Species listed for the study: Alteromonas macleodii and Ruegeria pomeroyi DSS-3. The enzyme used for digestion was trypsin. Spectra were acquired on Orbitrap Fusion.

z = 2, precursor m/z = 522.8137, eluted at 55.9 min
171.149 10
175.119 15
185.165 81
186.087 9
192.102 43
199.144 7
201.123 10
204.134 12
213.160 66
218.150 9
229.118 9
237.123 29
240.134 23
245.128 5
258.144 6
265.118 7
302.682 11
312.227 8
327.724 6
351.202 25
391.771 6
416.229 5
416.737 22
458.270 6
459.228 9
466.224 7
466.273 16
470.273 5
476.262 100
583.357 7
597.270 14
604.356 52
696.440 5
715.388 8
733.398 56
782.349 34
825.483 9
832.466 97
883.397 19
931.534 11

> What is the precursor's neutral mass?
The expression (m/z − 1.00728) × 2 evaluates to 1043.613 Da.

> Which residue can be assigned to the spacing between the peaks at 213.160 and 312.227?
For a gap of 99.067, the match is valine (V), with residue mass 99.068.

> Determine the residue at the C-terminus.
Arginine, i.e. R.

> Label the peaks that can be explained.
175.12 [y1 +R], 476.26 [y4 +PFG], 604.36 [y5 +K], 302.68 [y5(2+)], 733.40 [y6 +E], 832.47 [y7 +V], 416.74 [y7(2+)], 931.53 [y8 +V], 466.27 [y8(2+)], 213.16 [b2 +IV], 312.23 [b3 +V], 715.39 [y6-18], 185.17 [a2], 171.15 [int. VV-28], 199.14 [int. VV], 201.12 [int. VE-28], 229.12 [int. VE], 240.13 [int. EK-18], 245.13 [int. PF], 258.14 [int. EK]

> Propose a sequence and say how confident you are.
IVVEKPFGR
Estimated probability: 99%
Other possibilities: none
Another precursor seems to contribute: YTGQMDFGK/2 at m/z 523.73, with 204.13 [y2], 265.12 [b2], 351.20 [y3], 597.27 [y5], 782.35 [y7], 883.40 [y8]